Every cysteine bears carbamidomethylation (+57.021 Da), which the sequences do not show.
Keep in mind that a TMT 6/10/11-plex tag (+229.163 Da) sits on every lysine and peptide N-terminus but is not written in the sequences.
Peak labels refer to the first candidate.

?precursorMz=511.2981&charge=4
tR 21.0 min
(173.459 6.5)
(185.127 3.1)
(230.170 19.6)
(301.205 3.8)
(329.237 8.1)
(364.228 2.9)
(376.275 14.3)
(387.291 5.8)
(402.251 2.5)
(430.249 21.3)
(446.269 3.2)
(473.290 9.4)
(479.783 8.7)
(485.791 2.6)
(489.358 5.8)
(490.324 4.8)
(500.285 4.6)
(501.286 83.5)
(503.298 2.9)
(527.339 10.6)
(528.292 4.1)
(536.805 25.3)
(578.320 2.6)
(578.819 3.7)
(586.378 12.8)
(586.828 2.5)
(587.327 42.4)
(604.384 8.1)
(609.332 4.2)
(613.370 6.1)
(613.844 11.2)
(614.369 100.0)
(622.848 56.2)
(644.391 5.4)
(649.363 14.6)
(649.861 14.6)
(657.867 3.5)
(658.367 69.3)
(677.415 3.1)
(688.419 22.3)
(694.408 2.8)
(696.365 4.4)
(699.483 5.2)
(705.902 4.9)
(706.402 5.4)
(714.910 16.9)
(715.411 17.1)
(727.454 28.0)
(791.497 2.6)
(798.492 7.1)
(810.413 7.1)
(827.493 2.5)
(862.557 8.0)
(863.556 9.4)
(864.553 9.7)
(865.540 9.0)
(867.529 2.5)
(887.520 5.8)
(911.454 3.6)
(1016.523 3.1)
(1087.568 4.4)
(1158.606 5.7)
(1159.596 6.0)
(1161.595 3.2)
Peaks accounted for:
376.28	y1 +K
688.42	y4 +PTN
479.78	y6++ +NR
536.81	y7++ +N
587.33	y8++ +T
622.85	y9++ +A
658.37	y10++ +A
714.91	y11++ +L
301.21	b1 +A
430.25	b2 +E
501.29	b3 +A
614.37	b4 +I
727.45	b5 +L
798.49	b6 +A
827.49	y5-NH3
528.29	y7-NH3++
578.32	y8-H2O++
578.82	y8-NH3++
613.84	y9-H2O++
649.36	y10-H2O++
705.90	y11-H2O++
706.40	y11-NH3++
402.25	a2
473.29	a3
586.38	a4
185.13	int. AI
230.17	whole tag
649.86	y10-H2O++ iso1
715.41	y11++ iso1
Candidate sequences:
1. AEAILAATNNRPTNK | near certain, 99%
Modified residues: only the fixed ones
Elemental formula: C82[13C]8H154N24[15N]2O27
Calculated mass: 2041.1686 Da
Error: -2.6 ppm
Cleavages seen: 11 of 14
Neutral mass: 2041.163 Da
Residues whose order the peaks leave open: N10-R11, P12-N14

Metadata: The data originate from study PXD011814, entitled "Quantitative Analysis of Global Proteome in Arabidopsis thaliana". The sample comes from Arabidopsis thaliana. Sample conditions: material: seedling. Enzyme: trypsin. The fragmentation method was HCD, and the measurements were made on Q Exactive.